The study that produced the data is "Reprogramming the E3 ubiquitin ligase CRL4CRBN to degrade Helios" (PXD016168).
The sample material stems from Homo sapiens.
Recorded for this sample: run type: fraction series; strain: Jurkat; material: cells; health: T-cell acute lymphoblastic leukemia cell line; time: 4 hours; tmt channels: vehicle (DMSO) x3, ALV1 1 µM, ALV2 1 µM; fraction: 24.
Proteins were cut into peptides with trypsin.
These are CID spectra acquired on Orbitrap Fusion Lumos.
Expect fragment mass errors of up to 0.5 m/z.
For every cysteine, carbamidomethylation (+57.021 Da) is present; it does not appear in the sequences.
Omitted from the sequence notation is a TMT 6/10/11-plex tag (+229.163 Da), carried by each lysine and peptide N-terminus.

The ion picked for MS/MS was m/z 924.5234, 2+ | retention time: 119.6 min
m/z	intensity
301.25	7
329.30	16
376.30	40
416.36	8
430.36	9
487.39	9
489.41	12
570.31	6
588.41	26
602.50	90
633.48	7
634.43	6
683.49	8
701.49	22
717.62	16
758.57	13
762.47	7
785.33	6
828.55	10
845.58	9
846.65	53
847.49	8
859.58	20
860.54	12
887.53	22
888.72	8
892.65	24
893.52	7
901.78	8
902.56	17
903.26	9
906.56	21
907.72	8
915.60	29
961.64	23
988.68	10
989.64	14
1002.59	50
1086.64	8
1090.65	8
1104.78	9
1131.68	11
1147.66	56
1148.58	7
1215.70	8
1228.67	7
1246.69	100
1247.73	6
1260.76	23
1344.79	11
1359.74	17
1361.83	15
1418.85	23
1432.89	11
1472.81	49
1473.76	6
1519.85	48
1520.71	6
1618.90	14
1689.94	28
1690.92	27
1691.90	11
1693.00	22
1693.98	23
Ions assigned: b10 1246.69, y3 602.50, y8 1147.66, y5 846.65, b8 1002.59, b12 1472.81, y12 1519.85, y1 376.30, p-H2O^2 915.60, b4 588.41, y6 961.64, y11 1418.85, y9 1260.76, b7 887.53, b5 701.49, a7 859.58, b11 1359.74, b1 329.30, y4 717.62, y10 1361.83, b6 758.57, y2 489.41, b9 1131.68, y10-NH3 1344.79, y5-H2O 828.55, b3 487.39, b2 430.36, y7 1090.65, b7+i 888.72, b5-H2O 683.49, y5+i 847.49, b10-H2O 1228.67, a1 301.25, y8+i 1148.58, b4-H2O 570.31, y12+i 1520.71, b12+i 1473.76, b10+i 1247.73
Ranking:
1. VTGTIGEDEDLIK (confidence 0.99)
Formula: C75[13C]8H140N16[15N]2O28; Cleavages seen: 12 of 12; Organism: Homo sapiens; Neutral mass: 1847.032 Da; Order taken from the database: none